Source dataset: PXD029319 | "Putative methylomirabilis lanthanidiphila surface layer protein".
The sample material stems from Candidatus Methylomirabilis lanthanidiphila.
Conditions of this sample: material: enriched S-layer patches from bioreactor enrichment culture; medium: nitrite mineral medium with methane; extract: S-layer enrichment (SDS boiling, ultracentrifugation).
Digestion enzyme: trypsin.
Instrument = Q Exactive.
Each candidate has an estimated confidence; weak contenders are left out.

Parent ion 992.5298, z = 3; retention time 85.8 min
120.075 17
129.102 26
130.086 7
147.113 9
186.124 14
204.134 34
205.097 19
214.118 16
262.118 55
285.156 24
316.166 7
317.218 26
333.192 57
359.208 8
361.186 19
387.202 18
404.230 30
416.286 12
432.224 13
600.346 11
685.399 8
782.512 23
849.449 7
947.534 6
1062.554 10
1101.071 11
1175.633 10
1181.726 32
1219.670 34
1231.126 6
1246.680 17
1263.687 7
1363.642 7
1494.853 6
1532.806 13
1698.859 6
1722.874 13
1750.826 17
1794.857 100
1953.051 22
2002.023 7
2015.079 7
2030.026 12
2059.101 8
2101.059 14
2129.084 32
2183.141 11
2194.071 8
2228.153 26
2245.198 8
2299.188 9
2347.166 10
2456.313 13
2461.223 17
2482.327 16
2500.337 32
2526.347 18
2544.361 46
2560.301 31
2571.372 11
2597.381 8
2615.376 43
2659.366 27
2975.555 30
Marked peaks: [(147.113, "y1 +K"), (204.134, "y2 +G"), (317.218, "y3 +I"), (416.286, "y4 +V"), (782.512, "y8"), (1181.726, "y13"), (1532.806, "y16 +PTD[+37.9469]"), (2059.101, "y22"), (2245.198, "y24 +SV"), (2544.361, "y27 +PTT"), (2615.376, "y28 +A"), (205.097, "b2 +FG"), (262.118, "b3 +G"), (361.186, "b4 +V"), (432.224, "b5 +A"), (1794.857, "b19"), (2194.071, "b24"), (2461.223, "b27 +PGL"), (2560.301, "b28 +V"), (2659.366, "b29 +V"), (129.102, "y1-H2O"), (130.086, "y1-NH3"), (186.124, "y2-H2O"), (2526.347, "y27-H2O"), (1263.687, "y27-H2O^2"), (2597.381, "y28-H2O"), (333.192, "a4"), (404.230, "a5"), (214.118, "internal-GGV"), (285.156, "internal-GGVA")]
Suggested sequence: FGGVAPTTSVALGTALPTDGIGTAPGLVVIGK plus a calcium ion in place of two protons (+37.947 Da), site not determined - 40%
Precursor neutral mass: 2974.568 Da